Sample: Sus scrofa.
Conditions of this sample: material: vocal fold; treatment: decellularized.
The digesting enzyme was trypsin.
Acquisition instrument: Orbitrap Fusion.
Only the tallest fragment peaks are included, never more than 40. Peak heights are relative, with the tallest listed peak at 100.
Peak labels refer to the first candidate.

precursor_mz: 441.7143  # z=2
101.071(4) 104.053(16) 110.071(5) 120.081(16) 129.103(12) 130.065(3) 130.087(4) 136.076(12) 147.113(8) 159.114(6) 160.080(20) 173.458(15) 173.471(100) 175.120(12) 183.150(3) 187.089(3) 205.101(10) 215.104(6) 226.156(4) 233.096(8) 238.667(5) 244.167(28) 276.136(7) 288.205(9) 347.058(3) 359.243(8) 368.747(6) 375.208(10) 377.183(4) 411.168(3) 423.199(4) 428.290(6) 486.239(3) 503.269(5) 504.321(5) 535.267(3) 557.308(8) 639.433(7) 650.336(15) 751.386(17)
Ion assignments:
immonium Q 101.071
immonium M 104.053
immonium F 120.081
y1-18 129.103
y1-17 130.087
y1 147.113
a2 205.101
y2-18 226.156
b2 233.096
y2 244.167
y3 375.208
int TFQ 377.183
y4-17 486.239
y4 503.269
y5 650.336
y6 751.386
Best match: MTFQMPK
Estimated confidence: almost certain, 99%
Elemental formula: C39H63N9O10S2; Mass error: +0.1 ppm; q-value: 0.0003; Protein: Myozenin-1 (MYOZ1, Q4PS85); Location: 237-243; Taxon: Sus scrofa; Measured neutral mass: 881.414 Da; Stretches of unproven order: none